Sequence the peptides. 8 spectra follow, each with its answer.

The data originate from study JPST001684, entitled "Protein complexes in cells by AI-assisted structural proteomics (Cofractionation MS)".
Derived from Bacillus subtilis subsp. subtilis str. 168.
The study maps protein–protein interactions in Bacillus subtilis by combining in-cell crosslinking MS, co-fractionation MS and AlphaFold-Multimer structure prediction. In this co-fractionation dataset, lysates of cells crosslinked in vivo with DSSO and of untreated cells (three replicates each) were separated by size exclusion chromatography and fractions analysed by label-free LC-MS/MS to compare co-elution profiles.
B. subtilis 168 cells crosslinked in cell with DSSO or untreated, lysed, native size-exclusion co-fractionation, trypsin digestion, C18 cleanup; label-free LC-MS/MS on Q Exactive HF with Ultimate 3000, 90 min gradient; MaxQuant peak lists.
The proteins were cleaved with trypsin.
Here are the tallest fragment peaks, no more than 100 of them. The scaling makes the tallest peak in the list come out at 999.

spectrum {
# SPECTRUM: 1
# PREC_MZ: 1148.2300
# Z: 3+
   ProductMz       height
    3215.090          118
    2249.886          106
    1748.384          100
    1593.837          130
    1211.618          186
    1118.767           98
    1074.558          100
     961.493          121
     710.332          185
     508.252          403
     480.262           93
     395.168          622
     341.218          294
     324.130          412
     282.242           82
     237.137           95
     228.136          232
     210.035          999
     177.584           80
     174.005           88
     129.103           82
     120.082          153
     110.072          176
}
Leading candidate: EGHAIMAGTFLGEFAESTPWVHLDIAGTATANK
Confidence: high
Fragment annotation: 961.493 y(10) | 1593.837 y(15) | 324.130 b(3) | 395.168 b(4) | 508.252 b(5) | 710.332 b(7) | 129.103 y(1)-18 | 237.137 internal VH | 110.072 imm H | 120.082 imm F

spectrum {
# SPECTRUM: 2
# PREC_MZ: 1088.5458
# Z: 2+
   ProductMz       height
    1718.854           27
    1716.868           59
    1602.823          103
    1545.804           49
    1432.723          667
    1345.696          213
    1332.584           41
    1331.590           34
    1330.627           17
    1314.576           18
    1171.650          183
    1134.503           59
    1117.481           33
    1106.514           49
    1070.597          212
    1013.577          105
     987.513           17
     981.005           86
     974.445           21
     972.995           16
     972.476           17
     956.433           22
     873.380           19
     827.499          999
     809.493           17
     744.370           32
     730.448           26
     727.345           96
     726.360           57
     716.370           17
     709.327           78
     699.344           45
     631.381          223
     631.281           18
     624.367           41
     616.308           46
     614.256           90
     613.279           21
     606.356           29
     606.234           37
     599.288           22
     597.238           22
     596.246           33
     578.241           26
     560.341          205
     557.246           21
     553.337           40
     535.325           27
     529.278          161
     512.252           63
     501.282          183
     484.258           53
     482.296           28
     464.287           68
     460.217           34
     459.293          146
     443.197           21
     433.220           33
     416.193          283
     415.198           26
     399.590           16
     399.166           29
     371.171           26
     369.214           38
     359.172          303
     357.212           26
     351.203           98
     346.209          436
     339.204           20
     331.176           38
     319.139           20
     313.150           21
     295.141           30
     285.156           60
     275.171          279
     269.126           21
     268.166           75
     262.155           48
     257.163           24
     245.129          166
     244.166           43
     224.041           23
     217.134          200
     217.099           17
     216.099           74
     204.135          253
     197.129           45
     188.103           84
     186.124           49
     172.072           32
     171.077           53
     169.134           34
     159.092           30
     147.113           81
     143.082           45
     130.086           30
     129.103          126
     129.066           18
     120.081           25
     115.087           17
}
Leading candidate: NTPFNGISC[+71.0371]TGWPVATIAAGK
Confidence: high
Fragment annotation: 147.113 y(1) | 204.135 y(2) | 275.171 y(3) | 346.209 y(4) | 459.293 y(5) | 560.341 y(6) | 631.381 y(7) | 730.448 y(8) | 827.499 y(9) | 1013.577 y(10) | 1070.597 y(11) | 1171.650 y(12) | 1345.696 y(13) | 1432.723 y(14) | 1545.804 y(15) | 1602.823 y(16) | 1716.868 y(17) | 981.005 y(19)^2+ | 216.099 b(2) | 313.150 b(3) | 460.217 b(4) | 631.281 b(6) | 744.370 b(7) | 129.103 y(1)-18 | 130.086 y(1)-17 | 186.124 y(2)-18 | 257.163 y(3)-18 | 809.493 y(9)-18 | 972.476 y(19)-17^2+ | 295.141 b(3)-18 | 443.197 b(4)-17 | 613.279 b(6)-18 | 614.256 b(6)-17 | 726.360 b(7)-18 | 727.345 b(7)-17 | 1331.590 b(12)-18 | 1332.584 b(12)-17 | 188.103 a(2) | 285.156 a(3) | 716.370 a(7) | 115.087 internal AA-28 | 129.066 internal AG | 143.082 internal AA | 169.134 internal PV-28 | 172.072 internal NG | 197.129 internal PV | 217.134 internal PF-28 | 245.129 internal PF | 268.166 internal PVA | 319.139 internal FNG | 357.212 internal ATIA | 359.172 internal PFN | 369.214 internal PVAT | 416.193 internal PFNG | 482.296 internal PVATI | 529.278 internal PFNGI | 553.337 internal PVATIA | 616.308 internal PFNGIS | 120.081 imm F | 159.092 imm W

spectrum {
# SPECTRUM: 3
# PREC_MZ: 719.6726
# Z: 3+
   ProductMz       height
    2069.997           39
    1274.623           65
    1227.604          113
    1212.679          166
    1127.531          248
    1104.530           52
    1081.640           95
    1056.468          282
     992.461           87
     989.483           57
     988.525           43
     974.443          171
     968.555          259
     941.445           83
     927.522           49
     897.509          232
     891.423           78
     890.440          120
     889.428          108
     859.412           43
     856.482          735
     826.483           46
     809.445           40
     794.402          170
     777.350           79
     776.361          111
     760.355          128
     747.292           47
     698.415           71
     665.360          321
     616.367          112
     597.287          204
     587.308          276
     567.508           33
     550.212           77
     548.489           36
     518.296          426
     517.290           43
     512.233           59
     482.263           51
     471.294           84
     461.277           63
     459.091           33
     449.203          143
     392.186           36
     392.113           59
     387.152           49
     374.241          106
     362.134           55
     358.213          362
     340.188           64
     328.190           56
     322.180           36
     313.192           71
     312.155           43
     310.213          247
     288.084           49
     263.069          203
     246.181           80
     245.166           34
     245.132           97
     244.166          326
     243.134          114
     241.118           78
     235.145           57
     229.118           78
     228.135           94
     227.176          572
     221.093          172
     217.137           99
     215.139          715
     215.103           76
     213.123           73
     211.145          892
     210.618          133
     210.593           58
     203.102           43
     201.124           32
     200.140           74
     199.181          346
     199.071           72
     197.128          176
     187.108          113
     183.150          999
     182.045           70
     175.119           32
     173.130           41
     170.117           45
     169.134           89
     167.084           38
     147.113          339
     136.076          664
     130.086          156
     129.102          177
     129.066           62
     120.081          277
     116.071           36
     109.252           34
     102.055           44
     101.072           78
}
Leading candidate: EIPIVGDDYVDM[Oxidation]EFGSGAVK
Confidence: very high
Fragment annotation: 147.113 y(1) | 246.181 y(2) | 374.241 y(4) | 461.277 y(5) | 518.296 y(6) | 665.360 y(7) | 794.402 y(8) | 941.445 y(9) | 1056.468 y(10) | 243.134 b(2) | 340.188 b(3) | 129.102 y(1)-18 | 130.086 y(1)-17 | 322.180 b(3)-18 | 102.055 a(1) | 215.139 a(2) | 228.135 internal GAV | 288.084 internal GDD | 310.213 internal PIV | 387.152 internal VGDD | 392.113 internal DM[Oxidation]E | 482.263 internal PIVGD | 597.287 internal PIVGDD | 120.081 imm F | 136.076 imm Y

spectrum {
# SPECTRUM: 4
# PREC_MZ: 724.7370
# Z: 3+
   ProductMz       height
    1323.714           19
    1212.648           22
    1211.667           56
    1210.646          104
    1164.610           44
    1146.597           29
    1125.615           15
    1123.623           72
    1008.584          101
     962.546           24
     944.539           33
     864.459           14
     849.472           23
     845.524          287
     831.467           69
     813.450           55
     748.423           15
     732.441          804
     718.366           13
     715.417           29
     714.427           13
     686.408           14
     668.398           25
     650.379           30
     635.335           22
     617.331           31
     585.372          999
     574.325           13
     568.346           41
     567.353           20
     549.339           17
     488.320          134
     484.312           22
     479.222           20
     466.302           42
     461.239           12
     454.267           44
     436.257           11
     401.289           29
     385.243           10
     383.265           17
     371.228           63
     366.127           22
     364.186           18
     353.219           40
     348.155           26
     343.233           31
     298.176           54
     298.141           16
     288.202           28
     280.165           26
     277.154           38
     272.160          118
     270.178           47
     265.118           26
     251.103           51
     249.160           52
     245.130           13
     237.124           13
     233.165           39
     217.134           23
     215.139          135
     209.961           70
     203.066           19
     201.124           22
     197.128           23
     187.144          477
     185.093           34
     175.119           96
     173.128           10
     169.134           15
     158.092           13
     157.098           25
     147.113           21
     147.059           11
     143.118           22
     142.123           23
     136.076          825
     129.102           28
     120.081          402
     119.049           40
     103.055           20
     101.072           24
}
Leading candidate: TIGVLTTYISDYIFPSIIR
Confidence: very high
Fragment annotation: 175.119 y(1) | 288.202 y(2) | 401.289 y(3) | 488.320 y(4) | 732.441 y(6) | 845.524 y(7) | 1008.584 y(8) | 1123.623 y(9) | 1210.646 y(10) | 1323.714 y(11) | 215.139 b(2) | 272.160 b(3) | 371.228 b(4) | 484.312 b(5) | 686.408 b(7) | 849.472 b(8) | 962.546 b(9) | 1164.610 b(11) | 158.092 y(1)-17 | 568.346 y(5)-17 | 714.427 y(6)-18 | 715.417 y(6)-17 | 197.128 b(2)-18 | 353.219 b(4)-18 | 466.302 b(5)-18 | 567.353 b(6)-18 | 668.398 b(7)-18 | 831.467 b(8)-18 | 944.539 b(9)-18 | 1146.597 b(11)-18 | 187.144 a(2) | 343.233 a(4) | 129.102 internal GV-28 | 157.098 internal GV | 173.128 internal IS-28 | 185.093 internal PS | 201.124 internal IS | 203.066 internal SD | 217.134 internal FP-28 | 237.124 internal TY-28 | 245.130 internal FP | 249.160 internal YI-28 | 265.118 internal TY | 277.154 internal YI | 280.165 internal PSI-18 | 298.176 internal PSI | 364.186 internal YIS | 366.127 internal SDY | 383.265 internal IGVL | 120.081 imm F | 136.076 imm Y

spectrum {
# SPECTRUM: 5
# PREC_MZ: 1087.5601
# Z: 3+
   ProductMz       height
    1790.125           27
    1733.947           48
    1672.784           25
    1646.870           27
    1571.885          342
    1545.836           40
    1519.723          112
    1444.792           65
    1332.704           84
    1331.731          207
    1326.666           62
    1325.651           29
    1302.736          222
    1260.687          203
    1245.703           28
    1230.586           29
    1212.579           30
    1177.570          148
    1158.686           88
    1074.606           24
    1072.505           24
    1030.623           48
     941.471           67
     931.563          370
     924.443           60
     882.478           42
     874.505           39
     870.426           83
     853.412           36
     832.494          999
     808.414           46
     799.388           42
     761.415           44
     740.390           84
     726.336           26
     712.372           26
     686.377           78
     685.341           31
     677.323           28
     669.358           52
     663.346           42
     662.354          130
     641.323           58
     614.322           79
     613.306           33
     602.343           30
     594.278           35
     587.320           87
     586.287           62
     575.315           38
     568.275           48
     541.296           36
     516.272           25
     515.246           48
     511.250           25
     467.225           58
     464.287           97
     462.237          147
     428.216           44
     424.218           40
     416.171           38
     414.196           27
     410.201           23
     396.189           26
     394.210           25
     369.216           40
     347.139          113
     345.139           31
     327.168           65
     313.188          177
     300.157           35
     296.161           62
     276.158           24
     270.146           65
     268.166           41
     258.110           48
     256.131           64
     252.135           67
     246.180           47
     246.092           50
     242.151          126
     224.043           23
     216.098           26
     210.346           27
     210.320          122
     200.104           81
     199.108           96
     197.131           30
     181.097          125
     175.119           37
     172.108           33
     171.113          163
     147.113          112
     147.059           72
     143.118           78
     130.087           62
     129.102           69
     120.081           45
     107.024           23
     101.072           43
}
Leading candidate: AVATNEVNAAMGTIC[+71.0371]ATPTAGSAGVVPGTLFAVK
Confidence: high
Fragment annotation: 147.113 y(1) | 246.180 y(2) | 464.287 y(4) | 832.494 y(8) | 931.563 y(9) | 1030.623 y(10) | 1158.686 y(12) | 1245.703 y(13) | 1302.736 y(14) | 1571.885 y(17) | 171.113 b(2) | 242.151 b(3) | 586.287 b(6) | 685.341 b(7) | 799.388 b(8) | 870.426 b(9) | 941.471 b(10) | 1072.505 b(11) | 1230.586 b(13) | 129.102 y(1)-18 | 130.087 y(1)-17 | 568.275 b(6)-18 | 853.412 b(9)-17 | 924.443 b(10)-17 | 1212.579 b(13)-18 | 1325.651 b(14)-18 | 1672.784 b(17)-17 | 143.118 a(2) | 181.097 internal TP-18 | 199.108 internal TP | 216.098 internal TN | 246.092 internal C[+71.0371]A | 252.135 internal ATP-18 | 256.131 internal PGT | 270.146 internal ATP | 300.157 internal TPT | 327.168 internal PTAG | 345.139 internal TNE | 347.139 internal C[+71.0371]AT | 369.216 internal PGTL | 414.196 internal EVNA | 587.320 internal PGTLFA | 120.081 imm F

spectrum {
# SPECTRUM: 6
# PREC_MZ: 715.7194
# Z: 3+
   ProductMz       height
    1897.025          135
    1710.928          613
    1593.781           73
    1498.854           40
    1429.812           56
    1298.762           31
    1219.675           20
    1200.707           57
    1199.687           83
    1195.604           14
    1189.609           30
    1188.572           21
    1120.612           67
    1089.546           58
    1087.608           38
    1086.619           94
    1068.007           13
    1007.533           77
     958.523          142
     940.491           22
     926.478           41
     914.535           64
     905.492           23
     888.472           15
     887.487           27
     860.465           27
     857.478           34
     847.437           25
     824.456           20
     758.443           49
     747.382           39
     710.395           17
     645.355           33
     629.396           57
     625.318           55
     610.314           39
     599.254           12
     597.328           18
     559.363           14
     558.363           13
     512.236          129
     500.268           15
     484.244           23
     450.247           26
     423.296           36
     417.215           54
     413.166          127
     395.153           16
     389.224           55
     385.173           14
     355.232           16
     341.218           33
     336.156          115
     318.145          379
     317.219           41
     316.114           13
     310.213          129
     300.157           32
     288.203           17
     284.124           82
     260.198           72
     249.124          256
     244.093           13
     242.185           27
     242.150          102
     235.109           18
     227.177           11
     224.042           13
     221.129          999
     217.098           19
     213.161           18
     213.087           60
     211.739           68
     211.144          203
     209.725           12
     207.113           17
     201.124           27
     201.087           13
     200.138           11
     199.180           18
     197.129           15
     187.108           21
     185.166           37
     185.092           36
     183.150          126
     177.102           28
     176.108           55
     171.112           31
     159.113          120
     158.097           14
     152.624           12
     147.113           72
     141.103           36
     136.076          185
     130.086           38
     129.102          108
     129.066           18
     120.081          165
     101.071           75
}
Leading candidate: TFSVPDAEVLKAEIQQELK
Confidence: very high
Fragment annotation: 147.113 y(1) | 260.198 y(2) | 645.355 y(5) | 758.443 y(6) | 887.487 y(7) | 958.523 y(8) | 1086.619 y(9) | 1298.762 y(11) | 1498.854 y(13) | 1710.928 y(15) | 905.492 y(16)^2+ | 1897.025 y(17) | 249.124 b(2) | 336.156 b(3) | 129.102 y(1)-18 | 130.086 y(1)-17 | 242.185 y(2)-18 | 500.268 y(4)-17 | 318.145 b(3)-18 | 417.215 b(4)-18 | 221.129 a(2) | 159.113 internal SV-28 | 185.092 internal PD-28 | 185.166 internal VL-28 | 187.108 internal SV | 197.129 internal VP | 200.138 internal KA | 201.087 internal AE | 207.113 internal FS-28 | 213.087 internal PD | 213.161 internal VL | 217.098 internal FS-18 | 235.109 internal FS | 242.150 internal IQ | 284.124 internal PDA | 300.157 internal AEV | 316.114 internal DAE | 413.166 internal PDAE | 512.236 internal PDAEV | 625.318 internal PDAEVL | 101.071 imm Q | 120.081 imm F

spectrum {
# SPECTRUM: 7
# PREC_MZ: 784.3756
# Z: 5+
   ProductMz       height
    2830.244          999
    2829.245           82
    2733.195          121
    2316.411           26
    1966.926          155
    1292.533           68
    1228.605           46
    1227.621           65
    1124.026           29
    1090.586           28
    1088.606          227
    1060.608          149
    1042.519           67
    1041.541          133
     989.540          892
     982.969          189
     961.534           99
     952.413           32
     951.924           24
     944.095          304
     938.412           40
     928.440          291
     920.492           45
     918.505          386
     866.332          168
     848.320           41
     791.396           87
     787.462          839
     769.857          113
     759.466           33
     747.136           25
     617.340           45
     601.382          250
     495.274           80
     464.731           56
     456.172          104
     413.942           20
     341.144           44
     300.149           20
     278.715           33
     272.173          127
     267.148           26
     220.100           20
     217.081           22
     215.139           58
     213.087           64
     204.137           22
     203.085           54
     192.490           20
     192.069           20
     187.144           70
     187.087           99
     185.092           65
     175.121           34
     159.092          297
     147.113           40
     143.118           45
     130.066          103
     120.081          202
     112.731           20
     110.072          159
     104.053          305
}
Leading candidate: RILFAWMAVPDQDEGSHPTIDC[+71.0371]HWIHC[+71.0371]MTLPR
Confidence: high
Fragment annotation: 175.121 y(1) | 272.173 y(2) | 617.340 y(5) | 791.396 y(6) | 928.440 y(7) | 464.731 y(7)^2+ | 1041.541 y(8) | 1227.621 y(9) | 769.857 y(11)^2+ | 982.969 y(15)^2+ | 2733.195 y(22) | 2830.244 y(23) | 944.095 y(23)^3+ | 601.382 b(5) | 787.462 b(6) | 918.505 b(7) | 989.540 b(8) | 495.274 b(8)^2+ | 1088.606 b(9) | 759.466 a(6) | 1060.608 a(9) | 185.092 internal PD-28 | 187.144 internal TI-28 | 203.085 internal MA | 213.087 internal PD | 215.139 internal TI | 341.144 internal PDQ | 456.172 internal PDQD | 104.053 imm M | 110.072 imm H | 120.081 imm F | 159.092 imm W

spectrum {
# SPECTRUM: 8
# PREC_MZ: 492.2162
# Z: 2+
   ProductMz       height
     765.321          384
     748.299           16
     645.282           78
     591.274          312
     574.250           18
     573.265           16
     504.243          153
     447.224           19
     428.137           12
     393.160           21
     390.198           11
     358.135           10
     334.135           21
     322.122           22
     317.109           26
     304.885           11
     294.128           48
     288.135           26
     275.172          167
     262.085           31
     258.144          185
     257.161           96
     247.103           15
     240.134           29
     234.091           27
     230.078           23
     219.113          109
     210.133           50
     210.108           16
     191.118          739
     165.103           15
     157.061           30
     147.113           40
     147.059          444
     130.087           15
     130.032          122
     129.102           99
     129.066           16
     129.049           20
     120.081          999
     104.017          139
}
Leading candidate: AFC[+71.0371]SGGDQK
Confidence: high
Fragment annotation: 147.113 y(1) | 275.172 y(2) | 390.198 y(3) | 447.224 y(4) | 504.243 y(5) | 591.274 y(6) | 765.321 y(7) | 219.113 b(2) | 393.160 b(3) | 129.102 y(1)-18 | 130.087 y(1)-17 | 257.161 y(2)-18 | 258.144 y(2)-17 | 573.265 y(6)-18 | 574.250 y(6)-17 | 748.299 y(7)-17 | 191.118 a(2) | 230.078 internal GGD | 234.091 internal C[+71.0371]S-28 | 262.085 internal C[+71.0371]S | 294.128 internal FC[+71.0371]-28 | 317.109 internal SGGD | 322.122 internal FC[+71.0371] | 358.135 internal GGDQ | 120.081 imm F